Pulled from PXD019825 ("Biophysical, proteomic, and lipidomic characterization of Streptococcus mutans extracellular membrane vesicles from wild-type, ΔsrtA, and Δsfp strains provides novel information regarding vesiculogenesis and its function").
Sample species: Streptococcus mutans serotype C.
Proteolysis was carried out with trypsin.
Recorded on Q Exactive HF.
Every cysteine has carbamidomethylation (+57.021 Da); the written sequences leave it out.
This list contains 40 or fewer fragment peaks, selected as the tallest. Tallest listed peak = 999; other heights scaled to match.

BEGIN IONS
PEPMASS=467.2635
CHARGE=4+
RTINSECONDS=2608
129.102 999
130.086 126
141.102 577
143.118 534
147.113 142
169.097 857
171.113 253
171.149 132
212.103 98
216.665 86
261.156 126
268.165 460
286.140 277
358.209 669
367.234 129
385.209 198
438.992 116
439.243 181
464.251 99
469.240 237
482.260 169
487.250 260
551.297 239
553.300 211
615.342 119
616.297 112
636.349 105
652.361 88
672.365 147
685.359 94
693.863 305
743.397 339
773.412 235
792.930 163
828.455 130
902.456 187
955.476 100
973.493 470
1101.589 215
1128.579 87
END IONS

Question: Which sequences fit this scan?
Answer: IPAVVDAVKAETGKEPNK
ID confidence: very strong, 99%

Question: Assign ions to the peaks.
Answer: 129.102 = y1-H2O; 130.086 = y1-NH3; 141.102 = internal PA-CO; 143.118 = internal AV-CO; 147.113 = y1; 169.097 = internal PA; 171.113 = internal AV; 212.103 = internal PN; 261.156 = y2; 268.165 = internal PAV; 286.140 = internal VDA; 358.209 = y3; 367.234 = internal PAVV; 385.209 = internal AVVD; 438.992 = y17^4; 439.243 = y17^4+i; 469.240 = y4-H2O; 482.260 = internal PAVVD; 487.250 = y4; 551.297 = y10^2; 553.300 = internal PAVVDA; 615.342 = y5; 636.349 = y12^2; 672.365 = y6; 693.863 = y13^2; 743.397 = y14^2; 773.412 = y7; 792.930 = y15^2; 828.455 = y16^2; 902.456 = y8; 955.476 = y9-H2O; 973.493 = y9; 1101.589 = y10